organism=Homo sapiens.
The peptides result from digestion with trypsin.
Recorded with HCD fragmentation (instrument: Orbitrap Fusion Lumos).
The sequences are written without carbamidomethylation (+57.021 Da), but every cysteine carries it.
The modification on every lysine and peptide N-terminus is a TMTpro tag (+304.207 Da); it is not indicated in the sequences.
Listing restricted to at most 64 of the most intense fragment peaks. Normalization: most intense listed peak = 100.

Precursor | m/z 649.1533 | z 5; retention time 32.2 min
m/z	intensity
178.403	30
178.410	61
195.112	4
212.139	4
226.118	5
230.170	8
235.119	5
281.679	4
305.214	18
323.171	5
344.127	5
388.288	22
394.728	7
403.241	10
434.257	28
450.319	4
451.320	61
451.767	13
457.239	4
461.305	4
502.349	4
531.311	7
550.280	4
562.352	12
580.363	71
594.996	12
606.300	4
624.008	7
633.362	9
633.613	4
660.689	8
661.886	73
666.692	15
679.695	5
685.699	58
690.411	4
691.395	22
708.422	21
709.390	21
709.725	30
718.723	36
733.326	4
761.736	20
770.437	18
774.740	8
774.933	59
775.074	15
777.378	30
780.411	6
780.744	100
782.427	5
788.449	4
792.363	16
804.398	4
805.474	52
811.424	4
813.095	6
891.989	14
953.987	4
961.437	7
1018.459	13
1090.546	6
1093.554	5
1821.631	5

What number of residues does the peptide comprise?
Residue count: 21.

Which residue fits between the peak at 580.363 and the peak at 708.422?
Between the peaks lies a gap of 128.059, matching glutamine (Q), for which the residue mass is 128.059.

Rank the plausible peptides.
EPMDLKPEPHSQGVEGPPQEK (secure, 99%)

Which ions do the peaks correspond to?
195.112 int(PP), 226.118 int(PQ), 235.119 int(PH), 281.679 y2-H2O++, 305.214 intact tag, 323.171 int(PPQ), 344.127 int(PMD), 394.728 y4-NH3++, 403.241 y4++, 434.257 b1+, 451.320 y1+, 451.767 y5++, 531.311 b2+, 562.352 y2-H2O+, 580.363 y2+, 594.996 b10+++, 606.300 int(PHSQGV), 624.008 b11+++, 661.886 b6++, 666.692 b12+++, 685.699 b13+++, 690.411 y3-H2O+, 691.395 y3-NH3+, 708.422 y3+, 718.723 b14+++, 761.736 b15+++, 774.933 b8++, 777.378 b4+, 780.744 b16+++, 788.449 y4-NH3+, 805.474 y4+, 813.095 b17+++, 891.989 b10++

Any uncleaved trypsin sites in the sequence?
The peptide contains none.